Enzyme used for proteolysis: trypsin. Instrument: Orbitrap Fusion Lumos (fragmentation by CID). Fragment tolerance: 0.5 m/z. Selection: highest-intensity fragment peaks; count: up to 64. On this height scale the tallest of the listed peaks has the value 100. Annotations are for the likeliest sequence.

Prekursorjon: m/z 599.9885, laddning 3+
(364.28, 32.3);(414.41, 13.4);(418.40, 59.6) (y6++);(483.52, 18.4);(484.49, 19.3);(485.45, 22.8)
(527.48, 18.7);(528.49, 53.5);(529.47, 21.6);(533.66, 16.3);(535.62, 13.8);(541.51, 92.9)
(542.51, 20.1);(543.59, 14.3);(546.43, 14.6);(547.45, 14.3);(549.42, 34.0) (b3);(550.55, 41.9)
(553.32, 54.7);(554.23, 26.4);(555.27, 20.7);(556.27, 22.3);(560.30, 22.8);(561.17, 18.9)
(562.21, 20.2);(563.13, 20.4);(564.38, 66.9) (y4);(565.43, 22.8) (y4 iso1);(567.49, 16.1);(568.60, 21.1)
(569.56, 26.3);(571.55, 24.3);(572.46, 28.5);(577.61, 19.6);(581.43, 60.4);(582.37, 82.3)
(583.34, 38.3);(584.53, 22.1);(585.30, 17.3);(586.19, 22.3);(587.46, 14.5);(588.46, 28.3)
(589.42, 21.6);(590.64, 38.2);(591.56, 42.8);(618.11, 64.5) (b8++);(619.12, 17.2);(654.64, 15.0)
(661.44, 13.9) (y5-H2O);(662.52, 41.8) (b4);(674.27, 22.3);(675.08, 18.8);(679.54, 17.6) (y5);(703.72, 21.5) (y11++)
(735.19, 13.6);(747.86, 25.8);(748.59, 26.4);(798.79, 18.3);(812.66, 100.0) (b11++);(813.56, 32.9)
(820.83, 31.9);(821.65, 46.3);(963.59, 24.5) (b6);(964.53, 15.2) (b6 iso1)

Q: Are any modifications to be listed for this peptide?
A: Yes, it bears a TMT 6/10/11-plex tag on the N-terminus.

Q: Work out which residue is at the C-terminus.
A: Arginine, i.e. R.

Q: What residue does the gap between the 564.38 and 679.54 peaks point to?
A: Difference 115.16, in line with aspartate (D) (residue mass 115.03).

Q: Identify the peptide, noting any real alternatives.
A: [TMT6plex]-YGVIWDRDLFER
P(correct): 99%
Next best: none

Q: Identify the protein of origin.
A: 3-dehydroquinate synthase (aroB, Q5N3D4, Synechococcus sp.), residues 192 to 203.

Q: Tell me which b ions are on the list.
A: b3, b4, b6, b8 and b11.

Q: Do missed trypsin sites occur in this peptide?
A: 1 left uncut: after R7.